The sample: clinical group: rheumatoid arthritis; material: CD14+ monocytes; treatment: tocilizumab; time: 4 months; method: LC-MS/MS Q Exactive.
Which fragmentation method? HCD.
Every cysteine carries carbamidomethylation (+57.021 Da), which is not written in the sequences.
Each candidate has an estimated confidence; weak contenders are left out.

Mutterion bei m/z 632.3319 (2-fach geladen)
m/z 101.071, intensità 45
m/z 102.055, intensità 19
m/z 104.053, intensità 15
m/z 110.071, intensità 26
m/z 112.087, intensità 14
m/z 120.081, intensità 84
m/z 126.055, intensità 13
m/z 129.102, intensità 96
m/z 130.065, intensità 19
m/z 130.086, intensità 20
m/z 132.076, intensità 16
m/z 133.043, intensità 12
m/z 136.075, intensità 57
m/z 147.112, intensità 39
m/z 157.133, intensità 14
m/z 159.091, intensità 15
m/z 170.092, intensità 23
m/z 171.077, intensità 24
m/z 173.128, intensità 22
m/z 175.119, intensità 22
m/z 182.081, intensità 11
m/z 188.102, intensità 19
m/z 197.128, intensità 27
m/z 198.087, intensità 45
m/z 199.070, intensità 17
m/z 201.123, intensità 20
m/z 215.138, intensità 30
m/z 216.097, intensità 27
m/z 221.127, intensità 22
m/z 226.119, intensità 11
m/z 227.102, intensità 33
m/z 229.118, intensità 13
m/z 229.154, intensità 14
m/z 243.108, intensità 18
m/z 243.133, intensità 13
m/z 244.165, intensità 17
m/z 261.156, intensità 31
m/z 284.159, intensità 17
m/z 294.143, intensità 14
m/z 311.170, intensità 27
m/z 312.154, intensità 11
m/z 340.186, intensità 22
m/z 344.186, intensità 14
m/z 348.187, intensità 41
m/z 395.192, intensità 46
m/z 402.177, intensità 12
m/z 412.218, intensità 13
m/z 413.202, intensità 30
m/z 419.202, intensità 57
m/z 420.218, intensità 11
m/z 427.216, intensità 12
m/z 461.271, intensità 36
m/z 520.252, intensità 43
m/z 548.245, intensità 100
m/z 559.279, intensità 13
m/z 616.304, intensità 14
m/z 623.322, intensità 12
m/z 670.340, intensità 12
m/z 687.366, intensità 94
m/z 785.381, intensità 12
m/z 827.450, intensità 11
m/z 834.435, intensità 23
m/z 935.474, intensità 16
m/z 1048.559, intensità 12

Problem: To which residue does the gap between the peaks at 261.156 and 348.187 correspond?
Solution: Observed 87.031, residue mass 87.032, matched to serine (S).

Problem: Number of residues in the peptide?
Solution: Its length is 11 residues.

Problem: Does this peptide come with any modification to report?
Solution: Nope.

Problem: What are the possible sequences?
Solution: QSITFPELSNK
Estimated probability: 99%

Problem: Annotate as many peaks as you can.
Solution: 101.071 [a1]; 102.055 [immonium E]; 120.081 [immonium F]; 129.102 [y1-H2O]; 130.086 [y1-NH3]; 147.112 [y1]; 173.128 [int(SI-CO)]; 188.102 [a2]; 197.128 [int(IT-H2O)]; 198.087 [b2-H2O]; 199.070 [b2-NH3]; 201.123 [int(SI)]; 215.138 [int(IT)]; 216.097 [b2]; 227.102 [int(PE)]; 243.133 [int(EL)]; 261.156 [y2]; 311.170 [b3-H2O]; 312.154 [b3-NH3]; 340.186 [int(PEL)]; 344.186 [y6(2+)]; 348.187 [y3]; 412.218 [b4-H2O]; 413.202 [b4-NH3]; 427.216 [int(PELS)]; 461.271 [y4]; 623.322 [p-H2O(2+)]; 670.340 [y6-NH3]; 687.366 [y6]; 785.381 [b7-H2O]; 834.435 [y7]; 935.474 [y8]; 1048.559 [y9]

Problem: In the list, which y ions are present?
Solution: y1, y2, y3, y4, y6, y7, y8 and y9.

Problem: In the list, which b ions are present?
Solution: b2.

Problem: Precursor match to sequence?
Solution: Theoretical m/z 632.3326; mass error -1.1 ppm.